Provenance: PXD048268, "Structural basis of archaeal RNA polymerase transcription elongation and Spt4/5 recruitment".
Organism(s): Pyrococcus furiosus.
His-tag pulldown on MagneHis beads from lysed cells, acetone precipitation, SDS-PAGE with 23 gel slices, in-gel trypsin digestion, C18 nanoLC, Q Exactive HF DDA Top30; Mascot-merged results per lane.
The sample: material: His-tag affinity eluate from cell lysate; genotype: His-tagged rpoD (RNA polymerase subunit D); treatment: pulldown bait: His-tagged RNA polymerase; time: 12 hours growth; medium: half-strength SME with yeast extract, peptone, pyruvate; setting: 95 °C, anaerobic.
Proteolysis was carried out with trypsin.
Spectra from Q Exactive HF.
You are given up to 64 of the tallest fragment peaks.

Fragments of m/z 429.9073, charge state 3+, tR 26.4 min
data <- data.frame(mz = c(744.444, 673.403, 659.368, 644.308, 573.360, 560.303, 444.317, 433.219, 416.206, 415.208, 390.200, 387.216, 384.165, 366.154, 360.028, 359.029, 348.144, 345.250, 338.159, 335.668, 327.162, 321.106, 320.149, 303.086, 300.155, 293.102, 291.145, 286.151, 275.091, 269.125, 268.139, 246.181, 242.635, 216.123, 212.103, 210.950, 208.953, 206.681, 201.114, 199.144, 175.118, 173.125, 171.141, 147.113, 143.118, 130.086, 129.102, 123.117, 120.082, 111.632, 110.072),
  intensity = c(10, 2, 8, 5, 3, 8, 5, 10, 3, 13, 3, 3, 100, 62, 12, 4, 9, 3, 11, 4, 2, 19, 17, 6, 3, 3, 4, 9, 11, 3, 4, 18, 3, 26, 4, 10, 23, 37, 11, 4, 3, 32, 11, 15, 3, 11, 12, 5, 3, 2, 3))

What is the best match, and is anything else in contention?
ERFPNAEVVVK
Posterior probability: 0.99

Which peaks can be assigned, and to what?
246.181 y2
147.113 y1
415.208 b3-H2O
129.102 y1-H2O
130.086 y1-NH3
433.219 b3
286.151 b2
444.317 y4
644.308 b5
268.139 b2-H2O
300.155 internal AEV
345.250 y3
269.125 b2-NH3
120.082 imm(F)
573.360 y5

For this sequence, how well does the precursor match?
The m/z calculates to 429.9067, so the error is +1.4 ppm.

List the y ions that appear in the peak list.
y1, y2, y3, y4 and y5.